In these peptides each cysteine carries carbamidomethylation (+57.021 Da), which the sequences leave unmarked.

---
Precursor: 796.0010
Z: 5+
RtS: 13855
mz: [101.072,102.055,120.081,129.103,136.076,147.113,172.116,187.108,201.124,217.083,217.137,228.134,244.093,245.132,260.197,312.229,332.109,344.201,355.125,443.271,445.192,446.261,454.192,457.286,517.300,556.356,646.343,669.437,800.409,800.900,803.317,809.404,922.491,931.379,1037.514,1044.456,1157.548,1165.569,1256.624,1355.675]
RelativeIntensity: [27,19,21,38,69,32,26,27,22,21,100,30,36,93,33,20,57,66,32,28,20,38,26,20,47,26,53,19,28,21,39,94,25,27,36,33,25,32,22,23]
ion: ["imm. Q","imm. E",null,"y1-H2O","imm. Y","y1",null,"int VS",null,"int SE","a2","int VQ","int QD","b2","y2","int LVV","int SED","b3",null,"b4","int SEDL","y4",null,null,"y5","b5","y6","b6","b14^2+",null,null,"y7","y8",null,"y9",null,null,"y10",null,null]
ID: MLVVLLQGTREEDDVVSEDLVQQDVQDLYEAGELK
Confidence in the match: 90%
Modifications: none; Molecular formula: C171H279N43O63S; Monoisotopic mass: 3974.9671 Da; Mass error: +0.4 ppm; Bond coverage: 15 of 34; Protein match: Annexin A6 (ANXA6, P08133); Measured neutral mass: 3974.969 Da; Order taken from the database: M1-L2, Q7-D14, V15-V25, G32-E33

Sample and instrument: Species of origin: Homo sapiens. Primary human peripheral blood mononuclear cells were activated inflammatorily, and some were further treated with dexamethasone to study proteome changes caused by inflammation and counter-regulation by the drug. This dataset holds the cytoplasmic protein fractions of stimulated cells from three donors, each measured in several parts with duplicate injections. Sample details: material: peripheral blood mononuclear cells; treatment: inflammatory stimulation; extract: cytoplasmic protein fraction; method: Q Exactive, shotgun LC-MS/MS. Enzyme: trypsin. Ion dissociation was performed by HCD.